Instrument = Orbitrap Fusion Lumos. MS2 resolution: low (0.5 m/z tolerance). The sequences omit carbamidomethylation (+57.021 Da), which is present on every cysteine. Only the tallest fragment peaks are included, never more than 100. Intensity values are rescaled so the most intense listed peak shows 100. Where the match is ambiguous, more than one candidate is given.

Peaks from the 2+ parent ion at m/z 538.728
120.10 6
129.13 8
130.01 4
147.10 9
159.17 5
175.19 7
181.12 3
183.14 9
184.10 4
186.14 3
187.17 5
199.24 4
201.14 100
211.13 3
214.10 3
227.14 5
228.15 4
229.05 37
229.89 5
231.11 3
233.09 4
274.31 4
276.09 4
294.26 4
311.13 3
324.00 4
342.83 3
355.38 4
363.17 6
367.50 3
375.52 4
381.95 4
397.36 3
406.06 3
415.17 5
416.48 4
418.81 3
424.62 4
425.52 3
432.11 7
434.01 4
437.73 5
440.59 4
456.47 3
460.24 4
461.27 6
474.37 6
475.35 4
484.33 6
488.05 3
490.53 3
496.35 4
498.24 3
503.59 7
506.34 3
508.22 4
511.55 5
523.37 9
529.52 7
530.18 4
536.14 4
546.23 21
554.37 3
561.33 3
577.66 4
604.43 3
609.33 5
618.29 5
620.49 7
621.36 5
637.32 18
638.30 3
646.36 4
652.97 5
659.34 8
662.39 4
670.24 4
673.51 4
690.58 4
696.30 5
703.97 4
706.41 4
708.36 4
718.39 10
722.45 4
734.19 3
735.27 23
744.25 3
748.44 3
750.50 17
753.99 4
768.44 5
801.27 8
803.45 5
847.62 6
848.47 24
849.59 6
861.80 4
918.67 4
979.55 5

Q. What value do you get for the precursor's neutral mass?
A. From (m/z − 1.00728) × 2 we get 1075.441 Da.

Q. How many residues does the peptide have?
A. It contains 8 residues.

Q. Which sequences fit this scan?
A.
* DLLNCS(ph)FK (99%)

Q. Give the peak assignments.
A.
| m/z | ion |
|---|---|
| 120.10 | immonium F |
| 147.10 | y1 |
| 201.14 | a2 |
| 211.13 | b2-H2O |
| 229.05 | b2 |
| 294.26 | y2 |
| 363.17 | y3-H3PO4 |
| 461.27 | y3 |
| 523.37 | y4-H3PO4 |
| 637.32 | y5-H3PO4 |
| 638.30 | y5-H3PO4 isotope |
| 718.39 | y5-NH3 |
| 735.27 | y5 |
| 750.50 | y6-H3PO4 |
| 848.47 | y6 |
| 849.59 | y6 isotope |

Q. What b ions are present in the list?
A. b2.